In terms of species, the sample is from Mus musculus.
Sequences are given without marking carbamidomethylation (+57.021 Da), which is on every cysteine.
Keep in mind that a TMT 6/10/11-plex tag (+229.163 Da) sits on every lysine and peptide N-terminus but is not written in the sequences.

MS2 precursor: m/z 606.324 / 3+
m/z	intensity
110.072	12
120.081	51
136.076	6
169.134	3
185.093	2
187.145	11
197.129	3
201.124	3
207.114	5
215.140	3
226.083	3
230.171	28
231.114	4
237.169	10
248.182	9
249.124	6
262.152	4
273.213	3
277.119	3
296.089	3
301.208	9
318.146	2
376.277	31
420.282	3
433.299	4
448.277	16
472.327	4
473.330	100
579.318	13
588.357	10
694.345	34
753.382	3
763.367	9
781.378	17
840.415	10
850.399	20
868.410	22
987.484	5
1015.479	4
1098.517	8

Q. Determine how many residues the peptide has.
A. 12 amino acid residues.

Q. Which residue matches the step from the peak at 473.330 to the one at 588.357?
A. The gap amounts to 115.027; the matching residue is aspartate (D) at residue mass 115.027.

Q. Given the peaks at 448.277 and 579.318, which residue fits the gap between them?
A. The gap comes to 131.041. The residue that fits is methionine (M), residue mass 131.040.

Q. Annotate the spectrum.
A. [(376.277, "y1 +K"), (473.330, "y2 +P"), (237.169, "y2^2"), (588.357, "y3 +D"), (301.208, "b1 +A"), (448.277, "b2 +F"), (579.318, "b3 +M"), (694.345, "b4 +N(deam)"), (781.378, "b5 +S"), (868.410, "b6 +S"), (1015.479, "b7 +F"), (763.367, "b5-H2O"), (850.399, "b6-H2O"), (1098.517, "b8-H2O"), (273.213, "a1"), (420.282, "a2"), (753.382, "a5"), (840.415, "a6"), (987.484, "a7"), (187.145, "internal TI-CO"), (197.129, "internal TI-H2O"), (215.140, "internal TI"), (231.114, "internal FT-H2O"), (249.124, "internal FT"), (120.081, "immonium F"), (230.171, "intact tag")]

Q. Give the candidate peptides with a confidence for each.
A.
1. AFMN(deam)SSFTIDPK | 99%

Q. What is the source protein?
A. Junctional adhesion molecule A (F11r, O88792), residues 182 to 193.